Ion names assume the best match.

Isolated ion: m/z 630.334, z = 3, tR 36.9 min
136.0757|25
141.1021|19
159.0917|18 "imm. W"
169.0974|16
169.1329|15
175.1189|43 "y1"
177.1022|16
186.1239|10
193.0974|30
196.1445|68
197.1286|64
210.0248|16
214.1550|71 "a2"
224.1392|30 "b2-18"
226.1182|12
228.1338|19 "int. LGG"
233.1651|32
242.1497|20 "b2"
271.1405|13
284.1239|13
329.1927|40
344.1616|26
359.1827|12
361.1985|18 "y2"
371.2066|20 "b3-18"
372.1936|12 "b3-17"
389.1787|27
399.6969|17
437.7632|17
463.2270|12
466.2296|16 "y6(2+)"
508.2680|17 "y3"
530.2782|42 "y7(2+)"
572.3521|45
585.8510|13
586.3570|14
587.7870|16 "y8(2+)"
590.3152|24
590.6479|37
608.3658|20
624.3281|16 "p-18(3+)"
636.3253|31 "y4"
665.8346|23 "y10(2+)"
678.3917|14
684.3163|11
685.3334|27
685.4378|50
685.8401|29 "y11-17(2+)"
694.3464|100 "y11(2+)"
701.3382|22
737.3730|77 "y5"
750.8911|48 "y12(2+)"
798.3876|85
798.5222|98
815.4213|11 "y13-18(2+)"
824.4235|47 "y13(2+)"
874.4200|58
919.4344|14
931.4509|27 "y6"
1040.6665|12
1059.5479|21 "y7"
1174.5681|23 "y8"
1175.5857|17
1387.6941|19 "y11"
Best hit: QIFLGGVDKH(cam)TQFWR (leaning, 80%); QIFLGGVDK(cam)HTQFWR (doubtful, 5%)
Organism: Homo sapiens

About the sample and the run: Organism: Homo sapiens. Experimental condition: strain: HEK293T; material: cells; treatment: paclitaxel (mitotic arrest); time: mitosis; medium: DMEM with 10% fetal bovine serum; extract: anti-FLAG immunoprecipitation, in-gel digest. Digestion enzyme: trypsin. MS/MS on Q Exactive HF, fragmentation by HCD.